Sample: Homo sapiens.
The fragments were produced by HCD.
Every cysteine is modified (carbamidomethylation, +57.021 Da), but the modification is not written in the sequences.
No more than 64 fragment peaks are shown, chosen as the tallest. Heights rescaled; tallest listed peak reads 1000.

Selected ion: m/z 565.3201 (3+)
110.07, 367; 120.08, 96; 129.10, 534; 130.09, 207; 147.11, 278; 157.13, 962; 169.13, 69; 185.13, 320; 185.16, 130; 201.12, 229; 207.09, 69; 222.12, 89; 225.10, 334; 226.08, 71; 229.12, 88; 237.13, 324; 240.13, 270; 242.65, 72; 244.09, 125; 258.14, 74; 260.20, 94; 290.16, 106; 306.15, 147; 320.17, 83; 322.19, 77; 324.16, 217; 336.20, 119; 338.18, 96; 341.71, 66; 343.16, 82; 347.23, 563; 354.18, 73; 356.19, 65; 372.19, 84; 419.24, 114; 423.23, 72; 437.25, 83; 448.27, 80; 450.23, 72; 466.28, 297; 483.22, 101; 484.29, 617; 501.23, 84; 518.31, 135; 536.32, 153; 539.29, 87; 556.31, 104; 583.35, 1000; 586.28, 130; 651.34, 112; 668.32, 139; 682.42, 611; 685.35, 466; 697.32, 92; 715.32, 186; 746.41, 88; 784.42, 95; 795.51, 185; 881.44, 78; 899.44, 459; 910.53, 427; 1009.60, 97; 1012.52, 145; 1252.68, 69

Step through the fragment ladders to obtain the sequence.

For precursor m/z 565.3201 and charge 3+: neutral mass 1692.938 Da.

y ladder, starting at 19.018 for water plus a proton, read from the C-terminus:
y1 147.11: +128.09 = K
y2 260.20: +113.09 = L/I
y3 347.23: +87.03 = S
y4 484.29: +137.06 = H
y5 583.35: +99.06 = V
y6 682.42: +99.07 = V
y7 795.51: +113.09 = L/I
y8 910.53: +115.02 = D
y9 1009.60: +99.07 = V
y11 1252.68: +243.08 = tentatively D + Q, or E + N, order unknown
The whole peptide (MH+) lies 441.27 above the last y ion, matching an unread stretch

The b ladder begins at 1.007 (a proton) and is read from the N-terminus:
b2 185.13: +184.12 = tentatively A + L/I, order unknown
b ion 556.31: +371.18 = an unread stretch
b ion 685.35: +129.04 = E
b ion 784.42: +99.07 = V
b ion 899.44: +115.02 = D
b ion 1012.52: +113.08 = L/I

Given the precursor mass, the b ion at 185.13 and the y ion at 1252.68 break bonds that are 257.14 apart: tentatively E + K, or R + T, order unknown
Given the precursor mass, the b ion at 556.31 and the y ion at 1252.68 break bonds that are 114.04 apart: N

Partial sequence: [184.12 Da][257.14 Da]NEVDLVVHSLK. Mass does not tell L from I, so L stands for either.

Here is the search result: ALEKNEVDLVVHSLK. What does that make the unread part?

- AL: calculated 184.121, observed 184.12
- EK: calculated 257.138, observed 257.14
Calculated mass 1692.941 Da; observed 1692.938 Da.

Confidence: 99%
Peak identities: 110.07 = immonium H; 129.10 = y1-H2O; 130.09 = y1-NH3; 147.11 = y1; 157.13 = a2; 185.13 = b2; 201.12 = int(SL); 207.09 = int(HS-H2O); 225.10 = int(HS); 226.08 = int(NE-H2O); 229.12 = int(EV); 237.13 = int(VH); 240.13 = int(EK-H2O); 242.65 = y4(2+); 244.09 = int(NE); 258.14 = int(EK); 260.20 = y2; 306.15 = int(VHS-H2O); 320.17 = int(HSL-H2O); 324.16 = int(VHS); 336.20 = int(VVH); 338.18 = int(HSL); 341.71 = y6(2+); 343.16 = int(NEV); 347.23 = y3; 354.18 = int(EKN-H2O); 372.19 = int(EKN); 423.23 = int(VVHS); 437.25 = int(VHSL); 450.23 = b8(2+); 466.28 = y4-H2O; 484.29 = y4; 501.23 = int(EKNE); 556.31 = b5; 583.35 = y5; 668.32 = b6-NH3; 682.42 = y6; 685.35 = b6; 746.41 = y13-H2O(2+); 784.42 = b7; 795.51 = y7; 881.44 = b8-H2O; 899.44 = b8; 910.53 = y8; 1009.60 = y9; 1012.52 = b9; 1252.68 = y11